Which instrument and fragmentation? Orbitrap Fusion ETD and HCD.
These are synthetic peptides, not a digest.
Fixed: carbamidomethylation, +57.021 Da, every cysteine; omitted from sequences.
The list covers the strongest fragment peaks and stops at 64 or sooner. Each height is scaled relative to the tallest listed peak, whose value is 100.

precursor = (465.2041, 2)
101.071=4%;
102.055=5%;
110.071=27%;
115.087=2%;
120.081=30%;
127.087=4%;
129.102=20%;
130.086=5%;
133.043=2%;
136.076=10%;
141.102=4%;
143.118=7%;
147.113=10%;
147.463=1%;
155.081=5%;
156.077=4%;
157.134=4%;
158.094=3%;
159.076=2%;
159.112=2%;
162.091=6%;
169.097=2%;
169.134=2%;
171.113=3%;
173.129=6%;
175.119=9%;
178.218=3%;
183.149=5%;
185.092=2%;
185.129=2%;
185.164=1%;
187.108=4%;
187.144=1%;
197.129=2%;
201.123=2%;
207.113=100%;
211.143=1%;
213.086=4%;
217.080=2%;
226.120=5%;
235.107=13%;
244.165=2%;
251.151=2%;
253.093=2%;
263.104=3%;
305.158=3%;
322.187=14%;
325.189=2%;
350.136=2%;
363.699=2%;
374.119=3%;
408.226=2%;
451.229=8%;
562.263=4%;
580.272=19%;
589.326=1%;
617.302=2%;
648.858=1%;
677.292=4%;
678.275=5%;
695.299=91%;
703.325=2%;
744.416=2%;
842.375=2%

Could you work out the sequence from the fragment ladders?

Given a precursor m/z of 465.2041 and a charge of 2+, the neutral mass equals 928.394 Da.

y ions: C-terminus first, starting mass water plus a proton (19.018):
y1 175.119: +156.101 = R
y2 322.187: +147.068 = F
y3 451.229: +129.042 = E
y4 580.272: +129.043 = E
y5 695.299: +115.027 = D
y6 842.375: +147.076 = F
End of the y ladder to MH+: 87.03 = S

Here is the b series, read from the N-terminus and starting from a proton (1.007):
b2 235.107: +234.100 = a gap consistent with A + Y, or F + S, or H + P
b3 350.136: +115.029 = D

The peptide SFDEEFR is the match, with a theoretical mass of 928.393 Da.

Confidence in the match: almost certain
Explained peaks: E immonium (102.06), F immonium (120.08), y1-NH3 (158.09), y1 (175.12), a2 (207.11), b2 (235.11), int. FD (263.10), y2-NH3 (305.16), y2 (322.19), b3 (350.14), int. DEE (374.12), y3 (451.23), y4-H2O (562.26), y4 (580.27), y5-H2O (677.29), y5-NH3 (678.28), y5 (695.30), y6 (842.38)